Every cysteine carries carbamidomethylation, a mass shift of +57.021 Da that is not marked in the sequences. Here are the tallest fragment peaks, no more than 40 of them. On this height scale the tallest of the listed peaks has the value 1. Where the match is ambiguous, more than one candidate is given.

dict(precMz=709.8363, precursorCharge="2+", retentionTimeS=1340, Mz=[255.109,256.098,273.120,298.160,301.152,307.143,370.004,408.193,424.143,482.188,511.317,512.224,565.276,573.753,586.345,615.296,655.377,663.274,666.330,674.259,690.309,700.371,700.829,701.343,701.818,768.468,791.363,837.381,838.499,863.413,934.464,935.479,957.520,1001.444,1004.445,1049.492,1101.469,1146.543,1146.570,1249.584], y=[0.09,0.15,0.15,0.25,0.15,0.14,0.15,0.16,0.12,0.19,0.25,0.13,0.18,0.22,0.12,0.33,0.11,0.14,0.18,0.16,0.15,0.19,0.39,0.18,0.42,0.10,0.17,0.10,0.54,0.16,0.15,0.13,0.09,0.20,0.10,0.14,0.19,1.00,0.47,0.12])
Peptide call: GNTPDAYDKFYK
Estimated probability: 90%
Competing matches: -
PTMs: none | Bond coverage: 5 of 11 | Taxon: Chlamydomonas reinhardtii | Precursor neutral mass: 1417.658 Da | Residues the ladder does not order: G1-T3, D8-K12
Annotation:
- y5, 700.371
- y6, 863.413
- y7, 934.464
- y8, 1049.492
- y9, 1146.543
- b3, 273.120
- y10-H2O^2, 615.296
- b3-H2O, 255.109
- p-H2O^2, 700.829
- int(PDAYDK), 690.309

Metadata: Taxon: Chlamydomonas reinhardtii. The study asks how mitochondrial complex I, including the ferredoxin bridge and carbonic anhydrase domain, is assembled in Chlamydomonas reinhardtii, focusing on the assembly factor NDUFAF3. Mitochondria from a strain with C-terminally 3xFLAG-tagged NDUFAF3 were used for anti-FLAG immunoprecipitations, compared with wild-type mitochondria. Protein G immunoprecipitations with or without TYKY antibodies were also run, and interacting proteins were identified by mass spectrometry. Conditions of this sample: material: purified mitochondria; extract: immunoprecipitation eluate. The protease here was trypsin. Source instrument: Q Exactive.